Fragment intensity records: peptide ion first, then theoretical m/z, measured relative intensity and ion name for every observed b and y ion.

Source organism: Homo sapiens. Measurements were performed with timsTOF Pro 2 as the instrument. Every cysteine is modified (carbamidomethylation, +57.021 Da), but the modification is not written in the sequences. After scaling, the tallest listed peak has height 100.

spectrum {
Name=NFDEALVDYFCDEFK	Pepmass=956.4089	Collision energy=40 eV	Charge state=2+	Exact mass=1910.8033
Peak m/z,RA,annotation
262.119,86.5,b(2)
294.181,21.3,y(2)
377.146,61.7,b(3)
423.224,41.1,y(3)
506.188,39.0,b(4)
538.251,37.6,y(4)
577.225,100.0,b(5)
690.309,24.1,b(6)
698.281,68.8,y(5)
789.378,87.3,b(7)
845.350,83.7,y(6)
904.405,14.9,b(8)
1008.413,51.8,y(7)
1067.468,36.9,b(9)
1123.440,52.5,y(8)
1222.509,29.8,y(9)
1335.593,28.4,y(10)
1374.567,19.9,b(11)
1406.630,28.4,y(11)
1535.672,6.4,y(12)
1618.637,7.1,b(13)
1650.699,6.4,y(13)
}

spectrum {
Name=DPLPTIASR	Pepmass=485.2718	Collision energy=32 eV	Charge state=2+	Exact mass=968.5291
Peak m/z,RA,annotation
326.171,16.1,b(3)
333.188,31.3,y(3)
446.272,8.9,y(4)
524.271,20.9,b(5)
547.320,16.5,y(5)
644.373,100.0,y(6)
708.393,22.5,b(7)
757.457,30.1,y(7)
}

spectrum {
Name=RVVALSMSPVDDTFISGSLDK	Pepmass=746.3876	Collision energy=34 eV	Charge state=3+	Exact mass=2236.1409
Peak m/z,RA,annotation
262.140,31.8,y(2)
355.245,63.7,b(3)
375.224,18.8,y(3)
422.739,37.7,b(8)++
426.282,13.0,b(4)
462.256,32.7,y(4)
471.265,35.0,b(9)++
519.277,30.5,y(5)
539.366,30.1,b(5)
606.309,88.8,y(6)
626.398,22.0,b(6)
635.827,28.7,b(12)++
686.350,4.9,b(13)++
697.346,56.5,y(13)++
719.393,100.0,y(7)
740.862,35.9,y(14)++
757.439,35.4,b(7)
844.471,44.4,b(8)
849.898,30.9,y(16)++
866.462,34.5,y(8)
967.509,34.1,y(9)
991.493,26.9,y(19)++
1040.592,23.3,b(10)
1082.536,21.1,y(10)
1155.619,22.9,b(11)
1197.563,43.5,y(11)
1270.646,14.4,b(12)
1296.632,14.8,y(12)
1371.694,26.5,b(13)
1393.685,11.2,y(13)
}

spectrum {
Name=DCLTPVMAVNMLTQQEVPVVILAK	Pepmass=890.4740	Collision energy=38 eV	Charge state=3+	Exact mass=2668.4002
Peak m/z,RA,annotation
276.065,91.1,b(2)
389.149,36.7,b(3)
444.318,100.0,y(4)
490.197,54.4,b(4)
838.576,68.9,y(8)
888.395,24.4,b(8)
967.619,35.5,y(9)
1095.677,78.9,y(10)
1232.547,54.4,b(11)
}

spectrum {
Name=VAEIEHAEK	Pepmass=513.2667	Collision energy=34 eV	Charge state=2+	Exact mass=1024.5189
Peak m/z,RA,annotation
413.239,75.0,b(4)
484.251,85.9,y(4)
613.294,39.1,y(5)
726.378,45.7,y(6)
855.421,96.7,y(7)
926.458,100.0,y(8)
}

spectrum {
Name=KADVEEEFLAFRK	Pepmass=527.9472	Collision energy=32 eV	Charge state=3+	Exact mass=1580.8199
Peak m/z,RA,annotation
450.282,67.3,y(3)
520.282,46.7,y(8)++
521.319,98.1,y(4)
531.261,58.0,b(9)++
543.277,100.0,b(5)
634.404,84.1,y(5)
672.320,99.1,b(6)
781.472,60.7,y(6)
801.362,60.7,b(7)
910.515,20.6,y(7)
948.431,52.3,b(8)
1039.557,18.7,y(8)
}